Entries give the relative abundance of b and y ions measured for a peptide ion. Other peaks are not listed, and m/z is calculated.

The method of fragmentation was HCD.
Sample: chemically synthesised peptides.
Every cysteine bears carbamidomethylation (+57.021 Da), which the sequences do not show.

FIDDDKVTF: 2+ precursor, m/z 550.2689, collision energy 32
• 166.086=0.500 y1
• 261.160=0.420 b2
• 267.134=0.310 y2
• 366.202=0.020 y3
• 376.187=0.090 b3
• 476.735=0.020 y8^2+
• 491.214=0.030 b4
• 494.297=0.110 y4
• 606.241=0.080 b5
• 609.324=0.200 y5
• 724.351=0.180 y6
• 734.336=0.060 b6
• 833.404=0.160 b7
• 839.378=1.000 y7
• 934.452=0.120 b8
• 952.462=0.180 y8

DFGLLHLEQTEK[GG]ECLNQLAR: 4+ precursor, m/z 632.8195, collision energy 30
• 175.119=0.170 y1
• 246.156=0.260 y2
• 263.103=0.380 b2
• 320.124=0.180 b3
• 359.240=0.270 y3
• 433.208=0.050 b4
• 437.732=0.050 y7^2+
• 487.299=0.440 y4
• 601.342=0.470 y5
• 623.322=0.400 y9^2+
• 661.662=0.230 y15^3+
• 681.326=0.050 b16^3+
• 687.843=0.080 y10^2+
• 699.357=0.170 y16^3+
• 714.426=0.270 y6
• 737.051=0.150 y17^3+
• 738.367=0.170 y11^2+
• 756.058=1.000 y18^3+
• 785.386=0.160 b19^3+
• 796.435=0.050 b7
• 802.396=0.090 y12^2+
• 827.907=0.050 b13^2+
• 866.918=0.070 y13^2+
• 874.456=0.430 y7
• 923.460=0.120 y14^2+
• 991.989=0.110 y15^2+
• 1003.499=0.340 y8
• 1053.536=0.050 b9

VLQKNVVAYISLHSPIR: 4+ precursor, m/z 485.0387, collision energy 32
• 175.119=0.220 y1
• 213.160=0.260 b2
• 292.182=0.030 b5^2+
• 305.177=0.300 y5^2+
• 341.218=0.130 b3
• 341.716=0.060 b6^2+
• 361.719=0.090 y6^2+
• 385.256=0.340 y3
• 405.235=0.350 y7^2+
• 452.266=0.020 y12^3+
• 461.777=0.450 y8^2+
• 469.313=0.080 b4
• 472.288=0.710 y4
• 532.979=0.020 y14^3+
• 543.309=0.370 y9^2+
• 578.827=0.900 y10^2+
• 583.356=0.380 b5
• 609.347=0.800 y5
• 613.360=0.020 y16^3+
• 628.362=0.230 y11^2+
• 677.896=0.030 y12^2+
• 682.425=0.730 b6
• 722.431=0.250 y6
• 734.917=0.060 y13^2+
• 781.493=0.050 b7
• 798.965=0.070 y14^2+
• 809.463=1.000 y7
• 852.530=0.020 b8
• 922.547=0.330 y8
• 1085.610=0.070 y9
• 1156.647=0.080 y10
• 1255.716=0.020 y11

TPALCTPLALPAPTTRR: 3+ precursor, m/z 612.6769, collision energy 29
• 175.119=0.065 y1
• 199.108=0.226 b2
• 270.145=0.344 b3
• 315.688=0.043 y5^2+
• 383.229=0.118 b4
• 399.733=0.140 y7^2+
• 456.275=0.032 y8^2+
• 491.793=0.021 y9^2+
• 543.260=0.054 b5
• 548.335=0.021 y10^2+
• 596.862=0.505 y11^2+
• 630.368=0.054 y5
• 644.307=0.032 b6
• 647.385=0.376 y12^2+
• 701.405=0.021 y6
• 727.401=1.000 y13^2+
• 783.943=0.613 y14^2+
• 798.458=0.118 y7
• 819.461=0.742 y15^2+
• 854.444=0.021 b8
• 867.988=0.086 y16^2+
• 925.481=0.032 b9
• 1038.565=0.021 b10

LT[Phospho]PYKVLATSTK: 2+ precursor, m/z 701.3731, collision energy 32
• 147.113=0.240 y1
• 248.160=0.210 y2
• 295.105=0.110 b2
• 335.193=0.170 y3
• 436.240=0.180 y4
• 505.798=0.040 y9^2+
• 507.277=0.260 y5
• 554.324=1.000 y10^2+
• 620.361=0.410 y6
• 644.831=0.030 y11^2+
• 719.430=0.570 y7
• 847.525=0.510 y8
• 1010.588=0.360 y9
• 1107.641=0.420 y10